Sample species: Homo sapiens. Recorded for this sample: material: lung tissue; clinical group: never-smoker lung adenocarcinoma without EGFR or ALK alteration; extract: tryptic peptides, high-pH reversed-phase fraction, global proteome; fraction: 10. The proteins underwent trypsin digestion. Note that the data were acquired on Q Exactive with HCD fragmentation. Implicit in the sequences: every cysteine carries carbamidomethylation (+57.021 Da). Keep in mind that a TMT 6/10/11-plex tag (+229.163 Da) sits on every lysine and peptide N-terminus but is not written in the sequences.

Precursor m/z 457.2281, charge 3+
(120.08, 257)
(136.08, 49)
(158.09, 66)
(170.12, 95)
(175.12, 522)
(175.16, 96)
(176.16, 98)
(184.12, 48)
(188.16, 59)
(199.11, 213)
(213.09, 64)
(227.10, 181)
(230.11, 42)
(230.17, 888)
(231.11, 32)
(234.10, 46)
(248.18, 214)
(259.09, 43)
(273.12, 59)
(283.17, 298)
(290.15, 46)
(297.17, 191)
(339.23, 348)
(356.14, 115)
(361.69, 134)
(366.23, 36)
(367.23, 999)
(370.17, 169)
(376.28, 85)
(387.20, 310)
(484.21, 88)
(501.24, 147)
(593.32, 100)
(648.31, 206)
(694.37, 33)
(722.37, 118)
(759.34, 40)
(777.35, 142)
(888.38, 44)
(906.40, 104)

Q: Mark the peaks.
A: y1 at 175.12 | y2 at 290.15 | y3 at 387.20 | y4 at 501.24 | y5 at 648.31 | y6 at 777.35 | y7 at 906.40 | b1 at 367.23 | b1^2 at 184.12 | b3 at 593.32 | b3^2 at 297.17 | b4 at 722.37 | b4^2 at 361.69 | y1-17 at 158.09 | y2-17 at 273.12 | y3-17 at 370.17 | y4-17 at 484.21 | y6-18 at 759.34 | y7-18 at 888.38 | a1 at 339.23 | a4 at 694.37 | PE-28 internal at 199.11 | PD internal at 213.09 | PE internal at 227.10 | EE internal at 259.09 | PEE internal at 356.14 | immonium F at 120.08 | intact tag at 230.17

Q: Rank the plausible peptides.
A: HPEEFNPDR - 99%

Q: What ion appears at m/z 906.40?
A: m/z 906.40 is due to y7, that is, the last 7 residues (EEFNPDR), charge 1+.

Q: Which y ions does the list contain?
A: y1, y2, y3, y4, y5, y6 and y7.

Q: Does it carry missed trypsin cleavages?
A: Count: 0.